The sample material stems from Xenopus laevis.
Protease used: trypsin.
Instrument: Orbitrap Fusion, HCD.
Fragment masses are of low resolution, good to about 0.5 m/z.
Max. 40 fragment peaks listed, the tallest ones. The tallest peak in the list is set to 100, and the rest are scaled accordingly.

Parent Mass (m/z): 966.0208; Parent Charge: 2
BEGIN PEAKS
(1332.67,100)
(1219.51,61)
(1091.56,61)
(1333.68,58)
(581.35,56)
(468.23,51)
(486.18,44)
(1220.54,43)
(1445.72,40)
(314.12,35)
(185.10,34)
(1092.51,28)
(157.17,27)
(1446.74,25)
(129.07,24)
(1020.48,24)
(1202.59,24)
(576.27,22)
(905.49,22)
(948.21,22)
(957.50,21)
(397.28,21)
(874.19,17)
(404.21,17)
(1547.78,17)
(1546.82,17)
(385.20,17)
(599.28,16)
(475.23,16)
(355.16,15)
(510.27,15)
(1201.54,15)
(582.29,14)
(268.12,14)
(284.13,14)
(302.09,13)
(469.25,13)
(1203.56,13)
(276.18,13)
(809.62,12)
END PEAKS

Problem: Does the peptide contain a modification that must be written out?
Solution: No.

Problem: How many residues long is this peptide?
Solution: Peptide length = 18 residues.

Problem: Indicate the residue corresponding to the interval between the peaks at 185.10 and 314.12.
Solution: Gap: 129.02 | Match: glutamate (E) | Residue mass: 129.04

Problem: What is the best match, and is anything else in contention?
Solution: AIEATILQADESLTAKEK
Conf.: very strong, 99%
Runners-up: none close

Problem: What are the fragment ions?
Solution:
* 129.07 = y1-H2O+
* 157.17 = a2+
* 185.10 = b2+
* 276.18 = y2+
* 314.12 = b3+
* 385.20 = b4+
* 404.21 = y3+
* 468.23 = b5-H2O+
* 469.25 = b5-H2O+ isotope
* 475.23 = y4+
* 486.18 = b5+
* 576.27 = y5+
* 581.35 = b6-H2O+
* 582.29 = b6-H2O+ isotope
* 599.28 = b6+
* 809.62 = y15++
* 874.19 = y16++
* 905.49 = y8+
* 1020.48 = y9+
* 1091.56 = y10+
* 1092.51 = y10+ isotope
* 1201.54 = y11-H2O+
* 1202.59 = y11-NH3+
* 1203.56 = y11-NH3+ isotope
* 1219.51 = y11+
* 1220.54 = y11+ isotope
* 1332.67 = y12+
* 1333.68 = y12+ isotope
* 1445.72 = y13+
* 1446.74 = y13+ isotope
* 1546.82 = y14+
* 1547.78 = y14+ isotope

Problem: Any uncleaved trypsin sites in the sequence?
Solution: 1, namely after K16.

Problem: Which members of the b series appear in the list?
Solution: b2, b3, b4, b5 and b6.

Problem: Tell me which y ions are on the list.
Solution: y2, y3, y4, y5, y8, y9, y10, y11, y12, y13, y14, y15 and y16.

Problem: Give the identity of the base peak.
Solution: The ion y12+ gives the peak at m/z 1332.67; it corresponds to the last 12 residues (LQADESLTAKEK), charge 1+.